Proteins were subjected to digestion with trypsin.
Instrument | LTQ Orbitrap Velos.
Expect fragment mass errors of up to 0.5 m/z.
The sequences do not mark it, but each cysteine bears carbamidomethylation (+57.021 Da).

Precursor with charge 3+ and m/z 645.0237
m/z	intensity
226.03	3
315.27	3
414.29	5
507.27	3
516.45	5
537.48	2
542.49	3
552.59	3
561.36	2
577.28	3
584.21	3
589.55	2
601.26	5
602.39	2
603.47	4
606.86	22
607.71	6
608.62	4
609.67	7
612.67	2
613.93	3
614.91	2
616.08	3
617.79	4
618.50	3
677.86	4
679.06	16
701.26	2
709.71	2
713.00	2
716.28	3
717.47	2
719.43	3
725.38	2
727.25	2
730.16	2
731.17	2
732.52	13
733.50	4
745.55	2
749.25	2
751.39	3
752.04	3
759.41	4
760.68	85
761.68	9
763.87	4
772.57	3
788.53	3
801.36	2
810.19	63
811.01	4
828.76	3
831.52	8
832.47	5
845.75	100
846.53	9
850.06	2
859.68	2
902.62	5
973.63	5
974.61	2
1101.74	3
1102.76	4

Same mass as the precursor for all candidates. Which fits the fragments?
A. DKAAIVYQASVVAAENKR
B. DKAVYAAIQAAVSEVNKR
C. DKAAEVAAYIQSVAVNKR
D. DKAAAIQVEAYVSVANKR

B fits best. Series b and y, matched ions: 7 for A, 18 for B, 7 for C and 4 for D.

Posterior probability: 99%
Fragment annotation:
| m/z | ion |
|---|---|
| 315.27 | b3 |
| 414.29 | b4 |
| 606.86 | y17+++ |
| 679.06 | y13++ |
| 719.43 | b7 |
| 732.52 | y6 |
| 733.50 | y6 isotope |
| 760.68 | y14++ |
| 810.19 | y15++ |
| 831.52 | y7 |
| 845.75 | y16++ |
| 902.62 | y8 |
| 973.63 | y9 |
| 974.61 | y9 isotope |
| 1101.74 | y10 |
| 1102.76 | b11 |